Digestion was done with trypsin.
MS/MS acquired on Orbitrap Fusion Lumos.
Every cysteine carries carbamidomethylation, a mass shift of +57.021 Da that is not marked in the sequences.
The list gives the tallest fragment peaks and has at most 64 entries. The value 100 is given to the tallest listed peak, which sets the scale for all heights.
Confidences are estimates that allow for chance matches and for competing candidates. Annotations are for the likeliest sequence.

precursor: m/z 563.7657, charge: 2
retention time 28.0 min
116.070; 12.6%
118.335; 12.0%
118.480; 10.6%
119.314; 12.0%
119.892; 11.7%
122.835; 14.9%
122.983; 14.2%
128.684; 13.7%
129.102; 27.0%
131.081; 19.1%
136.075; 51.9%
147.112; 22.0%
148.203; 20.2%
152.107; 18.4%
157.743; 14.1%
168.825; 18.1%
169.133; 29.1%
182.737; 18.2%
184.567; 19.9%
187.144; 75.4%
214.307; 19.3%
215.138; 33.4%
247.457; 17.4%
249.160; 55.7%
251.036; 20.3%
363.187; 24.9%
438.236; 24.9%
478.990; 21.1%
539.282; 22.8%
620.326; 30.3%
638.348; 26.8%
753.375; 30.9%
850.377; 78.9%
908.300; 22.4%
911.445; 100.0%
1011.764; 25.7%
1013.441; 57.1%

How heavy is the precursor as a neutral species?
Multiplying (m/z − 1.00728) by 2 gives a neutral mass of 1125.517 Da.

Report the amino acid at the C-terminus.
K, that is, lysine.

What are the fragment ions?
[(147.112, "y1"), (363.187, "y3"), (620.326, "y6"), (850.377, "y8"), (1013.441, "y9"), (129.102, "y1-H2O"), (249.160, "a2"), (136.075, "Y immonium")]

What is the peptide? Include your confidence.
IYDDGSLTDK 99%

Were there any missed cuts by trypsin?
Zero missed sites.

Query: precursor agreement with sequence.
Theoretical m/z = 563.7668, thus error = -1.9 ppm.

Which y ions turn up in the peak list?
y1, y3, y6, y8 and y9.